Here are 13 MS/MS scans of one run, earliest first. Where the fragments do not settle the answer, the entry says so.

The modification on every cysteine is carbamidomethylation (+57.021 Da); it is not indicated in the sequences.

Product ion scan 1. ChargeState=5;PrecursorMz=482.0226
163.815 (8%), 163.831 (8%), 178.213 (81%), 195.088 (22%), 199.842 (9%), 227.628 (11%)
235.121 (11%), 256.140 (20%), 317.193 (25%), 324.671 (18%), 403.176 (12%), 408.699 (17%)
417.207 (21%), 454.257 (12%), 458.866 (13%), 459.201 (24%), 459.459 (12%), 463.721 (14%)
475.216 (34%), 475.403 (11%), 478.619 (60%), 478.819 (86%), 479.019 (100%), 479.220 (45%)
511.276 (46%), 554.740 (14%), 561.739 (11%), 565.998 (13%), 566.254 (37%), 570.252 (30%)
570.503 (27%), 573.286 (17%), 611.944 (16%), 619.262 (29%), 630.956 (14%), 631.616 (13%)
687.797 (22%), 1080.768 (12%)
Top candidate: KCNLGHGHKHECDQGHGHQR(me)
Confidence: fairly high, 85%
Alternatives: anything else (very low, 15%)
Modified residues: methylation on R20; Share of listed intensity explained: 67%; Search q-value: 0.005
Annotation: {"317.193": "y2 +QR(me)", "454.257": "y3 +H", "227.628": "y3²⁺", "511.276": "y4 +G", "256.140": "y4²⁺", "324.671": "y5²⁺ +H", "417.207": "y7²⁺ +QG", "554.740": "y9²⁺ +CD", "619.262": "y10²⁺ +E", "687.797": "y11²⁺ +H", "458.866": "y11³⁺", "566.254": "y14³⁺ +GHK", "611.944": "y15³⁺ +H", "630.956": "y16³⁺ +G", "403.176": "b3 +KCN", "573.286": "b5 +LG", "408.699": "y7-NH3²⁺", "478.619": "parent-NH3⁵⁺", "195.088": "int. GH", "478.819": "parent-NH3⁵⁺ iso1", "479.019": "parent-NH3⁵⁺ iso2", "479.220": "parent-NH3⁵⁺ iso3"}

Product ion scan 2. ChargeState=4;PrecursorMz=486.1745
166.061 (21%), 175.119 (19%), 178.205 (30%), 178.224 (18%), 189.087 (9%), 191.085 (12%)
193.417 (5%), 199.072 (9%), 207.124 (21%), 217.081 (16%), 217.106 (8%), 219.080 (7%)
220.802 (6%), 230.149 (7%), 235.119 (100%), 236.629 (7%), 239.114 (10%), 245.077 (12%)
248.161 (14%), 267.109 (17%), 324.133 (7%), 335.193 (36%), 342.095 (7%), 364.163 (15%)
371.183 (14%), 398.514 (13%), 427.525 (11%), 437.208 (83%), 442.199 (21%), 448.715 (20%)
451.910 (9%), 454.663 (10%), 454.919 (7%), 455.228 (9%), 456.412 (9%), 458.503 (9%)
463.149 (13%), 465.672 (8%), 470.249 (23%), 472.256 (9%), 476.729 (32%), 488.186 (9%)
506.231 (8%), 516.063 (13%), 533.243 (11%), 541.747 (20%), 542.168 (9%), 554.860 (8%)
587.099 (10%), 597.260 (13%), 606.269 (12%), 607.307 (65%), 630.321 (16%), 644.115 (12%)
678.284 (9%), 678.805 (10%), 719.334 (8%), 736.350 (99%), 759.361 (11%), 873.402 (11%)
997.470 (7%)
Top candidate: M(ox)ADEAGSEADHEGTHSTK + an iron(III) ion in place of three protons (+52.911 Da) (site open)
Confidence: fairly high, 90%
Annotation: {"248.161": "y2 +TK", "335.193": "y3 +S", "472.256": "y4 +H", "236.629": "y4²⁺", "630.321": "y6 +GT", "759.361": "y7 +E", "448.715": "y8²⁺ +H", "506.231": "y9²⁺ +D", "541.747": "y10²⁺ +A", "606.269": "y11²⁺ +E", "219.080": "b2 +M(ox)A", "516.063": "b4 +D(fe)E", "587.099": "b5 +A", "644.115": "b6 +G", "230.149": "y2-H2O", "455.228": "y4-NH3", "371.183": "y7-H2O²⁺", "597.260": "y11-H2O²⁺", "191.085": "a2", "324.133": "int. ADH"}

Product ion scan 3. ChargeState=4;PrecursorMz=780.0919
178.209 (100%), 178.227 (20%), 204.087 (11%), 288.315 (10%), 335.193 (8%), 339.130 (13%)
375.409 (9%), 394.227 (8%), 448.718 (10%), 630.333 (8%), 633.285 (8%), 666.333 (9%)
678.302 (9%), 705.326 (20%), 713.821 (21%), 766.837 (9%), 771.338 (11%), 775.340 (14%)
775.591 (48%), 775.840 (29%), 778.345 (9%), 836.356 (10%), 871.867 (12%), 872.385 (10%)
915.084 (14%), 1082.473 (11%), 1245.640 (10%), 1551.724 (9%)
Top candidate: EGSTFESKSYKMADEAGSEADHEGTHSTK at M+1
Confidence: fairly high, 90%
Modified residues: none; Share of listed intensity explained: 38%; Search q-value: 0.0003
Annotation: {"335.193": "y3 +STK", "630.333": "y6 +GTH", "448.718": "y8²⁺ +HE", "1082.473": "y10 +AD", "678.302": "y13²⁺ +GSE", "713.821": "y14²⁺ +A", "778.345": "y15²⁺ +E", "872.385": "b16-H2O²⁺", "775.340": "parent-H2O⁴⁺", "775.591": "parent-NH3⁴⁺", "775.840": "parent-NH3⁴⁺ iso1"}

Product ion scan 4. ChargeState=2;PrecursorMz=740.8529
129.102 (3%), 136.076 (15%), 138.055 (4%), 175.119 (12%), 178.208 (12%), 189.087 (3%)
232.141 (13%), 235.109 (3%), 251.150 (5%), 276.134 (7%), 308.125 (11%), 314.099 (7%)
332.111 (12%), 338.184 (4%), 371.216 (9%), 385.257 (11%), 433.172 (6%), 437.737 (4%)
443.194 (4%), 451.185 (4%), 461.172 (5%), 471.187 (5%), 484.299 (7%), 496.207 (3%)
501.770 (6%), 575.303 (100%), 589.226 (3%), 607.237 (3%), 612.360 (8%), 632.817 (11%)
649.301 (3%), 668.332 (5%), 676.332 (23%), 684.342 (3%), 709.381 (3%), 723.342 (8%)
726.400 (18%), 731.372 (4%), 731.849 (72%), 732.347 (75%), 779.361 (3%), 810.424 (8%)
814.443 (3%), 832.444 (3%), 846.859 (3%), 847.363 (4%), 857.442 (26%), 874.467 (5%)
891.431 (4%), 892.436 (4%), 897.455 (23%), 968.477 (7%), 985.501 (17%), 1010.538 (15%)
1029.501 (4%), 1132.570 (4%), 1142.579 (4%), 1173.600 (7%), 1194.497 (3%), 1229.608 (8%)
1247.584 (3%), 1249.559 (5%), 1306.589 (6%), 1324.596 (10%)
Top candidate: no confident match

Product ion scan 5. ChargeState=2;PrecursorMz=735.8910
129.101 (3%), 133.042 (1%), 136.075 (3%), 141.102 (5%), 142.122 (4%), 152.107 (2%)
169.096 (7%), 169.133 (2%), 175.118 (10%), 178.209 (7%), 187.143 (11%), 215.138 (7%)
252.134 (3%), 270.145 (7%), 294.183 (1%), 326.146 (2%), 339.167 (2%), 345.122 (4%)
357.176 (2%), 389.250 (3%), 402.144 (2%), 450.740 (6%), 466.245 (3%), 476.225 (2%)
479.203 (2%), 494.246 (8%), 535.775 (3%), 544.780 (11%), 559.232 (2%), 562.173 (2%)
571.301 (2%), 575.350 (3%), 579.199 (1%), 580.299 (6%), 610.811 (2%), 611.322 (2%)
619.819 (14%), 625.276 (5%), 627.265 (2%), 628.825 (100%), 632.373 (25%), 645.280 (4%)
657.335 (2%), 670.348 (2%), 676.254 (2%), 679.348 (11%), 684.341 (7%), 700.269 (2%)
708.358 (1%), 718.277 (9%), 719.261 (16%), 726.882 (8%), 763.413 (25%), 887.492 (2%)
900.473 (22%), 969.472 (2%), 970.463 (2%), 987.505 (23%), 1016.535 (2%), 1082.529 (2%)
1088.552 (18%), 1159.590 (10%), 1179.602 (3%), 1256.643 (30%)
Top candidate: LTPATSHMGSVTIR
Confidence: high, 99%
Modified residues: none; Share of listed intensity explained: 78%; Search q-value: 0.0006; Cleavage: one end was not made by the enzyme
Annotation: {"175.118": "y1 +R", "389.250": "y3 +TI", "575.350": "y5 +SV", "632.373": "y6 +G", "763.413": "y7 +M", "900.473": "y8 +H", "450.740": "y8²⁺", "987.505": "y9 +S", "1088.552": "y10 +T", "544.780": "y10²⁺", "1159.590": "y11 +A", "580.299": "y11²⁺", "1256.643": "y12 +P", "628.825": "y12²⁺", "679.348": "y13²⁺ +T", "215.138": "b2 +LT", "1082.529": "b11", "535.775": "y10-H2O²⁺", "619.819": "y12-H2O²⁺", "670.348": "y13-H2O²⁺", "294.183": "b3-H2O", "187.143": "a2", "726.882": "parent-H2O²⁺", "141.102": "int. PA-CO", "169.096": "int. PA", "252.134": "int. TPA-H2O", "270.145": "int. TPA", "326.146": "int. TSH", "357.176": "int. PATS", "625.276": "int. PATSHM"}

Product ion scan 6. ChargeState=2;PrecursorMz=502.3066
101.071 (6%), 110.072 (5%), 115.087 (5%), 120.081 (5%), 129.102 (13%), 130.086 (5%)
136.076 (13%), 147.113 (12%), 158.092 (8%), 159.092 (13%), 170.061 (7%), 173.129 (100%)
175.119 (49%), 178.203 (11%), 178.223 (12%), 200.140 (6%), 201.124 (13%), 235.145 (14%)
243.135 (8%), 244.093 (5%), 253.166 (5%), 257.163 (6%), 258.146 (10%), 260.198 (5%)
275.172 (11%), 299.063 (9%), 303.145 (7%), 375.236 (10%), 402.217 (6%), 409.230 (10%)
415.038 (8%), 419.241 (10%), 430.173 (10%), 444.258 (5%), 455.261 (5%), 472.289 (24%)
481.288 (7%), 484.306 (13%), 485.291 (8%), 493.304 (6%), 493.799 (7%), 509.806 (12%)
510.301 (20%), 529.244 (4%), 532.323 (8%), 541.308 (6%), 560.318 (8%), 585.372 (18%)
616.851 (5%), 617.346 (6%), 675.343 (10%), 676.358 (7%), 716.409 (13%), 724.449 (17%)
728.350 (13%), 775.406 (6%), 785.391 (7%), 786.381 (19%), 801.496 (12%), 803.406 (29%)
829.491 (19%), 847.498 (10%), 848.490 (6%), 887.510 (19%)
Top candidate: VYRLPSLR
Confidence: high, 99%
Modified residues: none; Share of listed intensity explained: 34%; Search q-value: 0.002; Cleavage: one end was not made by the enzyme
Annotation: {"175.119": "y1 +R", "375.236": "y3 +SL", "472.289": "y4 +P", "585.372": "y5 +L", "419.241": "b3 +VYR", "532.323": "b4 +L", "716.409": "b6 +PS", "829.491": "b7 +L", "158.092": "y1-NH3", "455.261": "y4-NH3", "724.449": "y6-NH3", "887.510": "y7-NH3", "444.258": "y7-NH3²⁺", "402.217": "b3-NH3", "235.145": "a2", "801.496": "a7", "493.304": "parent-H2O²⁺", "493.799": "parent-NH3²⁺", "136.076": "immonium Y"}

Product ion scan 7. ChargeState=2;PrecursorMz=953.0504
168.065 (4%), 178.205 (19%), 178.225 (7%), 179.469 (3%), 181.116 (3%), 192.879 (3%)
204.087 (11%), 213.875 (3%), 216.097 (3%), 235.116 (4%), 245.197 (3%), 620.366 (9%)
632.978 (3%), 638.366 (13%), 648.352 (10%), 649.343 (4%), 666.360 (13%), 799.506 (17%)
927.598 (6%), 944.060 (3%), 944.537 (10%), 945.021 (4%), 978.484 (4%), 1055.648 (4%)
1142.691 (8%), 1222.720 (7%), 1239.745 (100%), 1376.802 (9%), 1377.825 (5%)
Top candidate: LSINTHPSQKPLSITVR(me)
Confidence: very low, 35%
Alternatives: anything else (medium, 65%)
Annotation: {"799.506": "y7", "927.598": "y8 +K", "1055.648": "y9 +Q", "1142.691": "y10 +S", "1239.745": "y11 +P", "620.366": "y11²⁺", "1376.802": "y12 +H", "666.360": "b6", "1222.720": "y11-NH3", "648.352": "b6-H2O", "638.366": "a6", "944.537": "parent-NH3²⁺", "216.097": "int. NT"}

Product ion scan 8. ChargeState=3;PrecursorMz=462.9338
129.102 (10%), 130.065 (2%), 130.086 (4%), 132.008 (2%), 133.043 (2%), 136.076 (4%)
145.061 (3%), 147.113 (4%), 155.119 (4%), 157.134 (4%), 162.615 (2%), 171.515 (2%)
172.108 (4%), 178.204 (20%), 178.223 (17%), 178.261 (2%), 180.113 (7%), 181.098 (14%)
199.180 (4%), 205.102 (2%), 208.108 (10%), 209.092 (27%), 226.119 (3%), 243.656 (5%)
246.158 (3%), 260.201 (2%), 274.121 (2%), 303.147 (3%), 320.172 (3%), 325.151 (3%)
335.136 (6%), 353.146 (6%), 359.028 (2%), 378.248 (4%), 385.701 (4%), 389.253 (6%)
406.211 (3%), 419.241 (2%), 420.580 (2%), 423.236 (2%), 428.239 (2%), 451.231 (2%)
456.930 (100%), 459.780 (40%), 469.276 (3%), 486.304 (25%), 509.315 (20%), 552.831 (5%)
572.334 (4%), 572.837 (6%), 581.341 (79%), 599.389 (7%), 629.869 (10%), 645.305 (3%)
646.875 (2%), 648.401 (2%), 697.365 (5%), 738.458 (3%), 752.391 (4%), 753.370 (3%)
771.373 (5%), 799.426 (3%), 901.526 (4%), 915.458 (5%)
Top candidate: QPGSVYRLPSLR(me)
Confidence: fairly high, 90%
Modified residues: methylation on R12; Share of listed intensity explained: 70%; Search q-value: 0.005
Annotation: {"389.253": "y3 +SLR(me)", "486.304": "y4 +P", "243.656": "y4²⁺", "599.389": "y5 +L", "378.248": "y6²⁺ +R", "459.780": "y7²⁺ +Y", "509.315": "y8²⁺ +V", "552.831": "y9²⁺ +S", "581.341": "y10²⁺ +G", "629.869": "y11²⁺ +P", "226.119": "b2 +QP", "172.108": "y1-NH3", "469.276": "y4-NH3", "738.458": "y6-NH3", "901.526": "y7-NH3", "572.334": "y10-H2O²⁺", "208.108": "b2-H2O", "209.092": "b2-NH3", "353.146": "b4-NH3", "451.231": "b5-H2O", "771.373": "b7-NH3", "385.701": "b7-H2O²⁺", "456.930": "parent-H2O³⁺", "145.061": "int. GS", "320.172": "int. YR", "419.241": "int. VYR", "136.076": "immonium Y"}

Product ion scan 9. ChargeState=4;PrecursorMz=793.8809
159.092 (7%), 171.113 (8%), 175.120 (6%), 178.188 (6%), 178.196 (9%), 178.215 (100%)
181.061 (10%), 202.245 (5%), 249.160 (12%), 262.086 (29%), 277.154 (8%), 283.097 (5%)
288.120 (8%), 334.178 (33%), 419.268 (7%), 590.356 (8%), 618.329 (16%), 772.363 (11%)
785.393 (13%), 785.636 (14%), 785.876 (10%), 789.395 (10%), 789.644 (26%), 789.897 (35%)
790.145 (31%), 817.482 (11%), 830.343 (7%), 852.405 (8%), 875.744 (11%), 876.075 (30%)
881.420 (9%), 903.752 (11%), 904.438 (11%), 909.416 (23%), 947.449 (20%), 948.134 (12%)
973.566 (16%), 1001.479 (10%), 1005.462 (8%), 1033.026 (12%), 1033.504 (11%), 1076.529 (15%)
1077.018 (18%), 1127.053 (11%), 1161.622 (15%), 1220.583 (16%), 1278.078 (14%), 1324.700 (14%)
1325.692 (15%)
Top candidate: LGYITADGETSGSITCRKN(deam)GWSAQPTCIK
Confidence: medium, 75%
Alternatives: anything else (very low, 25%)
Annotation: {"618.329": "y5", "904.438": "y8 +SAQ", "1033.026": "y18²⁺", "1076.529": "y19²⁺ +S", "1127.053": "y20²⁺ +T", "875.744": "y24³⁺", "909.416": "y25³⁺ +T", "1001.479": "y27³⁺ +YI", "171.113": "b2 +LG", "334.178": "b3 +Y", "1278.078": "b24²⁺", "852.405": "b24³⁺", "947.449": "b18-NH3²⁺", "1033.504": "b20-NH3²⁺", "789.395": "parent-H2O⁴⁺", "789.644": "parent-NH3⁴⁺", "288.120": "int. TAD", "159.092": "immonium W", "789.897": "parent-NH3⁴⁺ iso1", "790.145": "parent-NH3⁴⁺ iso2", "876.075": "y24³⁺ iso1"}

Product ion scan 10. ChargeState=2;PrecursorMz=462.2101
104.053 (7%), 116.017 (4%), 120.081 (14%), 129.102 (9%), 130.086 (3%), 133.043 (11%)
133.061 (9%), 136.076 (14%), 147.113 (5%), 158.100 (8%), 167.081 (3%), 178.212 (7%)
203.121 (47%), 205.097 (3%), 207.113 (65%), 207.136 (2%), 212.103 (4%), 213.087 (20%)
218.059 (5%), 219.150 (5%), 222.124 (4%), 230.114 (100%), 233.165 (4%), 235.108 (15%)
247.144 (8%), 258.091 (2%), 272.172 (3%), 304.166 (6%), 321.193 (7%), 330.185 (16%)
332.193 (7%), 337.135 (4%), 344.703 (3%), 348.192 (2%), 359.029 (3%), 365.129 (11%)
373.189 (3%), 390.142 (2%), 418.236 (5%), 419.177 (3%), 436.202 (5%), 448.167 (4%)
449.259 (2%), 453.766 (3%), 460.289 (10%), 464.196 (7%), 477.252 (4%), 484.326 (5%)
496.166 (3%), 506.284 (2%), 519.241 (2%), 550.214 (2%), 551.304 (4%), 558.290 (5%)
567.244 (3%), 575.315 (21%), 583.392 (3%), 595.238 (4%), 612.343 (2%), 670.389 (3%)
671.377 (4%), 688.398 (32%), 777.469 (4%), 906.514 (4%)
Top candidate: MVVFGCPN
Confidence: high, 98%
Modified residues: only the fixed ones; Share of listed intensity explained: 44%; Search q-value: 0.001; Cleavage: one end was not made by the enzyme
Annotation: {"133.061": "y1 +N", "230.114": "y2 +P", "390.142": "y3 +C", "330.185": "b3 +MVV", "477.252": "b4 +F", "212.103": "y2-H2O", "213.087": "y2-NH3", "203.121": "a2", "449.259": "a4", "304.166": "int. VFG", "365.129": "int. FGC", "464.196": "int. VFGC", "104.053": "immonium M", "120.081": "immonium F", "133.043": "immonium C(cam)"}

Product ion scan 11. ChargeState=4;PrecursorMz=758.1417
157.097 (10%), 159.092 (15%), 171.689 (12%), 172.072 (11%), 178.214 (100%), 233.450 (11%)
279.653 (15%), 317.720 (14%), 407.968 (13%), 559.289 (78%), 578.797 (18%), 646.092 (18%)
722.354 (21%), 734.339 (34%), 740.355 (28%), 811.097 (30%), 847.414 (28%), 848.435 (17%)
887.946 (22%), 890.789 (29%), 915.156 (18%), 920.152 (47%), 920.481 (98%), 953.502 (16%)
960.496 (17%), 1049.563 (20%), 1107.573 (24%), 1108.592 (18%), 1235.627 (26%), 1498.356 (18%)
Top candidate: N(deam)GVAQEPVHLDSPAIKHQFLLTGDTQGR
Confidence: low, 40%
Alternatives: NGVAQ(deam)EPVHLDSPAIKHQFLLTGDTQGR (very low, 25%); NGVAQEPVHLDSPAIKHQ(deam)FLLTGDTQGR (very low, 10%); anything else (very low, 25%)
Annotation for the leading candidate: {"734.339": "y7", "847.414": "y8 +L", "960.496": "y9 +L", "1107.573": "y10 +F", "1235.627": "y11 +Q", "920.152": "y25³⁺", "890.789": "b25³⁺", "1108.592": "y20-H2O²⁺", "920.481": "y25³⁺ iso1"}

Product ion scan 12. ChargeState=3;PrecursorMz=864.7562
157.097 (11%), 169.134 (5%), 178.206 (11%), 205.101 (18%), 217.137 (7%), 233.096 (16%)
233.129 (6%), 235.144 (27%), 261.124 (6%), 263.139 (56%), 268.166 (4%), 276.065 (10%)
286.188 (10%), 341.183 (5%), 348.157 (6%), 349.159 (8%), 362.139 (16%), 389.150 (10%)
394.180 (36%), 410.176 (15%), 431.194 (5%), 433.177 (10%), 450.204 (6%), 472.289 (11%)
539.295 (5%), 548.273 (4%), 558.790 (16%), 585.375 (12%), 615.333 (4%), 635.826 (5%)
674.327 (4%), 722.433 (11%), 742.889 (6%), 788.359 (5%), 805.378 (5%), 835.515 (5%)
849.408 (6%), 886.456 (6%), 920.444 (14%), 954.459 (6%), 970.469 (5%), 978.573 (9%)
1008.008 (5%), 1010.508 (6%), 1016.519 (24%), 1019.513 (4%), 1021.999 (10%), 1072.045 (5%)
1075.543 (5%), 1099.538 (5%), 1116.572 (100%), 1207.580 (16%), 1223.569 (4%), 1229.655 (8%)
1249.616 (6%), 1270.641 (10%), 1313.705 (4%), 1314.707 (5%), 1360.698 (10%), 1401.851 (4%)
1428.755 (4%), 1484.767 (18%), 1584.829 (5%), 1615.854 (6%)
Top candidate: TMEAQPYSTVGNSNNYLHLSVPR(me)
Confidence: fairly high, 85%
Alternatives: anything else (very low, 15%)
Modified residues: methylation on R23; Share of listed intensity explained: 27%; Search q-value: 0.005
Annotation: {"286.188": "y2 +PR(me)", "472.289": "y4 +SV", "585.375": "y5 +L", "722.433": "y6 +H", "835.515": "y7 +L", "1313.705": "y11", "1484.767": "y13 +GN", "742.889": "y13²⁺", "886.456": "y16²⁺ +STV", "1016.519": "y18²⁺ +PY", "233.096": "b2 +TM", "362.139": "b3 +E", "433.177": "b4 +A", "1008.008": "y18-NH3²⁺", "1072.045": "y19-NH3²⁺", "205.101": "a2", "348.157": "int. PYS", "548.273": "int. PYSTV", "1314.707": "y11 iso1"}

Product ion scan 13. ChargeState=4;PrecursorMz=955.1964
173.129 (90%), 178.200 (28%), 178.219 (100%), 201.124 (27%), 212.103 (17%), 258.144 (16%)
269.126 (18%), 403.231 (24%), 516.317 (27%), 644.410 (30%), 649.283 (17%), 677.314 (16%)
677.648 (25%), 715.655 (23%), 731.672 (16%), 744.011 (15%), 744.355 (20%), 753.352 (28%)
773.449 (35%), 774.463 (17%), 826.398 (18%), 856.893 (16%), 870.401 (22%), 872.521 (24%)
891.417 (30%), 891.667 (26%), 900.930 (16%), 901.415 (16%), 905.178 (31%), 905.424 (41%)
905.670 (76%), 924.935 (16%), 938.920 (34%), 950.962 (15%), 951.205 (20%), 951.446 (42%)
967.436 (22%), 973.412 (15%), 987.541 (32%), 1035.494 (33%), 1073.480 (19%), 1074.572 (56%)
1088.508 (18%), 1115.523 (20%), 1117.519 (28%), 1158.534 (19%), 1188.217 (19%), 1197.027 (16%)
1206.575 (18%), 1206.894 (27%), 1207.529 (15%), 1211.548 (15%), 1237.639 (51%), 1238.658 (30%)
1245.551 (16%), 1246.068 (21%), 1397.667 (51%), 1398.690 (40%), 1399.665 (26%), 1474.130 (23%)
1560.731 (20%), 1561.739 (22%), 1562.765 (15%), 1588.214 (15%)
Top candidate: no reliable match

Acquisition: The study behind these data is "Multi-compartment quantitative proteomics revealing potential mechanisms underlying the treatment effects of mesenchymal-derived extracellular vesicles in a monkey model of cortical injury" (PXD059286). Sample species: Macaca mulatta. The sample: material: depleted plasma; health: cortical injury of primary motor cortex; time: 14 days after injury (before second infusion). Cleaved with trypsin. Instrument: Orbitrap Fusion Lumos; fragmentation: HCD.